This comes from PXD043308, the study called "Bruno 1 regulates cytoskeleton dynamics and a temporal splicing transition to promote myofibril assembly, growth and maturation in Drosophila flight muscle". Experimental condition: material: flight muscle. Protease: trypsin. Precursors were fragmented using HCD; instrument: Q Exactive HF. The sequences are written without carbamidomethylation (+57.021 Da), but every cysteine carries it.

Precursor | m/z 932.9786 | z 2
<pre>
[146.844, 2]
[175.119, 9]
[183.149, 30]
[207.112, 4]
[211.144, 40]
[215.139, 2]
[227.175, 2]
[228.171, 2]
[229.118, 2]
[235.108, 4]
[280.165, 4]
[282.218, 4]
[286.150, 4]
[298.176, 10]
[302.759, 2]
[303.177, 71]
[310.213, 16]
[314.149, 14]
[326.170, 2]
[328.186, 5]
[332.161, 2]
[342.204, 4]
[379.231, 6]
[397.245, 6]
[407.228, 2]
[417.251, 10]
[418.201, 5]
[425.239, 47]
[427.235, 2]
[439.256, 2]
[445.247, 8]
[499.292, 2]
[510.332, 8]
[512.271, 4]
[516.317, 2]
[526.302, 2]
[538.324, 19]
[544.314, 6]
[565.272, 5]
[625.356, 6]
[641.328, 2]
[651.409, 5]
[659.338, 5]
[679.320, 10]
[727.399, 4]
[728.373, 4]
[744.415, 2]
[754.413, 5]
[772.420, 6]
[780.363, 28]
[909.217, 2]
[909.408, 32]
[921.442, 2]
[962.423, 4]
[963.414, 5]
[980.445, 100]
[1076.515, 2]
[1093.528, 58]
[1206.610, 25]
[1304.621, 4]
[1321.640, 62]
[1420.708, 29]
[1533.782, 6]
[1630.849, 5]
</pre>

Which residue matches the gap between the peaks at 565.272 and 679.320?
Measured gap 114.048 versus residue mass 114.043: a match to asparagine (N).

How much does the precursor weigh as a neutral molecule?
1863.943 Da, calculated as (m/z − 1.00728) × 2.

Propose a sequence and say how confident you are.
FSPLVDLIAETNFDQR
Probability correct: 0.99

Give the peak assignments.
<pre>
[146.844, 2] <?>
[175.119, 9] <y1>
[183.149, 30] <internal PL-CO>
[207.112, 4] <a2>
[211.144, 40] <internal PL>
[215.139, 2] <?>
[227.175, 2] <internal LI>
[228.171, 2] <?>
[229.118, 2] <internal DL>
[235.108, 4] <b2>
[280.165, 4] <internal SPL-H2O>
[282.218, 4] <?>
[286.150, 4] <y2-NH3>
[298.176, 10] <internal SPL>
[302.759, 2] <?>
[303.177, 71] <y2>
[310.213, 16] <internal PLV>
[314.149, 14] <b3-H2O>
[326.170, 2] <?>
[328.186, 5] <internal LVD>
[332.161, 2] <b3>
[342.204, 4] <internal DLI>
[379.231, 6] <?>
[397.245, 6] <internal SPLV>
[407.228, 2] <?>
[417.251, 10] <a4>
[418.201, 5] <y3>
[425.239, 47] <internal PLVD>
[427.235, 2] <b4-H2O>
[439.256, 2] <?>
[445.247, 8] <b4>
[499.292, 2] <?>
[510.332, 8] <?>
[512.271, 4] <?>
[516.317, 2] <a5>
[526.302, 2] <b5-H2O>
[538.324, 19] <internal PLVDL>
[544.314, 6] <b5>
[565.272, 5] <y4>
[625.356, 6] <?>
[641.328, 2] <b6-H2O>
[651.409, 5] <internal PLVDLI>
[659.338, 5] <b6>
[679.320, 10] <y5>
[727.399, 4] <?>
[728.373, 4] <?>
[744.415, 2] <?>
[754.413, 5] <b7-H2O>
[772.420, 6] <b7>
[780.363, 28] <y6>
[909.217, 2] <?>
[909.408, 32] <y7>
[921.442, 2] <?>
[962.423, 4] <y8-H2O>
[963.414, 5] <y8-NH3>
[980.445, 100] <y8>
[1076.515, 2] <?>
[1093.528, 58] <y9>
[1206.610, 25] <y10>
[1304.621, 4] <y11-NH3>
[1321.640, 62] <y11>
[1420.708, 29] <y12>
[1533.782, 6] <y13>
[1630.849, 5] <y14>
</pre>

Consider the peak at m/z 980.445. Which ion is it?
mz=980.445; ion=y8; description=the last 8 residues (AETNFDQR), charge 1+

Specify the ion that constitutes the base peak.
The ion at m/z 980.445 is y8, corresponding to the last 8 residues (AETNFDQR), charge 1+.

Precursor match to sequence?
The error is +3.2 ppm, given a calculated m/z of 932.9756.